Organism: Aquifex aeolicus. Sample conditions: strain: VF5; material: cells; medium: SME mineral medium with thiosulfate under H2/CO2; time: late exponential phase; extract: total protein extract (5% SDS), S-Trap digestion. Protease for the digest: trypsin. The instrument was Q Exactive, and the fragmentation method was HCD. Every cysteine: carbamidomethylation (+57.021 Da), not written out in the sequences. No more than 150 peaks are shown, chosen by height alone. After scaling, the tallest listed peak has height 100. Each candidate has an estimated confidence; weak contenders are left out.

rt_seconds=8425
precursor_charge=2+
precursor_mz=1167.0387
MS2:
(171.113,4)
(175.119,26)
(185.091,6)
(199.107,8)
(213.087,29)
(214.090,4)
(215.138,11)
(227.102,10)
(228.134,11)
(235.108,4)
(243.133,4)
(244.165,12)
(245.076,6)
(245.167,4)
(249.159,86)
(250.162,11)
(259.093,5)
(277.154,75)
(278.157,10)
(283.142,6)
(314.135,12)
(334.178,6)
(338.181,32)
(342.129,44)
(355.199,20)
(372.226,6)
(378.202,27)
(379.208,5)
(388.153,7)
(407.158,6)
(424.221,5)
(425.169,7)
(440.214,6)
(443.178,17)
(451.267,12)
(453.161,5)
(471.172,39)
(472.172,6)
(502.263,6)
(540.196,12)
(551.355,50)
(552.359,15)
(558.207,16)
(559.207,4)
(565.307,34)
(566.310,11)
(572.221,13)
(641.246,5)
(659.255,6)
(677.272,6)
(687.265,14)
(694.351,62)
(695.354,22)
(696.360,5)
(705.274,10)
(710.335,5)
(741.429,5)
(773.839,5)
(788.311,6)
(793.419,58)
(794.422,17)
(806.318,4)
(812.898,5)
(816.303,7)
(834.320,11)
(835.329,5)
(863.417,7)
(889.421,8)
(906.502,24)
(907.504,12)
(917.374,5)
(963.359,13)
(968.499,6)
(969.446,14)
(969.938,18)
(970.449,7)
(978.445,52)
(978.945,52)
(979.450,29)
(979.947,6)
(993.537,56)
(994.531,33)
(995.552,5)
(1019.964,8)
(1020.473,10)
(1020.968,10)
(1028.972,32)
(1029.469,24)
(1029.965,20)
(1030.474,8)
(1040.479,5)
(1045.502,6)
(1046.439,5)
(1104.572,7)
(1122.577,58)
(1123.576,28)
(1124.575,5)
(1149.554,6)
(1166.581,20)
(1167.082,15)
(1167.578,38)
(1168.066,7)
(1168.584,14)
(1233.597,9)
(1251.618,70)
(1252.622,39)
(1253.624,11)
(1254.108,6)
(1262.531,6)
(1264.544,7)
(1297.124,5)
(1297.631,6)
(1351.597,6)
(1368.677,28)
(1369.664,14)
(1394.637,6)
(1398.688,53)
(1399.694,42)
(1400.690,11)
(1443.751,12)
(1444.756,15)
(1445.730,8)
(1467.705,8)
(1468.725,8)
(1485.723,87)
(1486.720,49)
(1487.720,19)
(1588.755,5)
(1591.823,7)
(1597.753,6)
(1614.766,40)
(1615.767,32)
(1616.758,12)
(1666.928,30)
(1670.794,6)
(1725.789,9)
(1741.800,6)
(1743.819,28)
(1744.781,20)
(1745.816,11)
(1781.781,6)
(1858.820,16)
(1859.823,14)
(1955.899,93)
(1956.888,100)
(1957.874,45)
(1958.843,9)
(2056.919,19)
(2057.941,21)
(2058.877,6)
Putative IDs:
#1 YITPDEESFEESLVENIYR (confidence 0.90)
Monoisotopic mass: 2332.0747 Da
Error: -5.1 ppm
Protein match: CRISPR associated protein Cas6 C-terminal domain-containing protein (aq_383, O66704)
Measured neutral mass: 2332.063 Da
Interpreted peaks:
mz,ion
171.11,int. TP-CO
175.12,y1
185.09,int. PD-CO
199.11,int. TP
213.09,int. PD
214.09,int. PD isotope
215.14,int. IT
228.13,int. NI
235.11,int. SF
245.08,int. DE
249.16,a2
250.16,a2 isotope
259.09,int. EE
277.15,b2
278.16,b2 isotope
314.14,int. TPD
338.18,y2
342.13,int. PDE
378.20,b3
379.21,b3 isotope
443.18,int. TPDE
451.27,y3
471.17,int. PDEE
472.17,int. PDEE isotope
558.21,int. PDEES
559.21,int. PDEES isotope
565.31,y4
566.31,y4 isotope
694.35,y5
695.35,y5 isotope
696.36,y5 2nd isotope
705.27,int. PDEESF
793.42,y6
794.42,y6 isotope
906.50,y7
907.50,y7 isotope
969.45,y16-H2O^2+
978.45,y16^2+
978.95,y16^2+ isotope
979.45,y16^2+ 2nd isotope
979.95,y16^2+ 3rd isotope
993.54,y8
1019.96,y17-H2O^2+
1020.47,y17-H2O^2+ isotope
1020.97,y17-H2O^2+ 2nd isotope
1028.97,y17^2+
1029.47,y17^2+ isotope
1029.97,y17^2+ 2nd isotope
1030.47,y17^2+ 3rd isotope
1104.57,y9-H2O
1122.58,y9
1123.58,y9 isotope
1124.58,y9 2nd isotope
1233.60,y10-H2O
1251.62,y10
1252.62,y10 isotope
1253.62,y10 2nd isotope
1398.69,y11
1399.69,y11 isotope
1400.69,y11 2nd isotope
1467.71,y12-H2O
1485.72,y12
1486.72,y12 isotope
1487.72,y12 2nd isotope
1614.77,y13
1615.77,y13 isotope
1616.76,y13 2nd isotope
1725.79,y14-H2O
1743.82,y14
1858.82,y15
1859.82,y15 isotope
1955.90,y16
1956.89,y16 isotope
2056.92,y17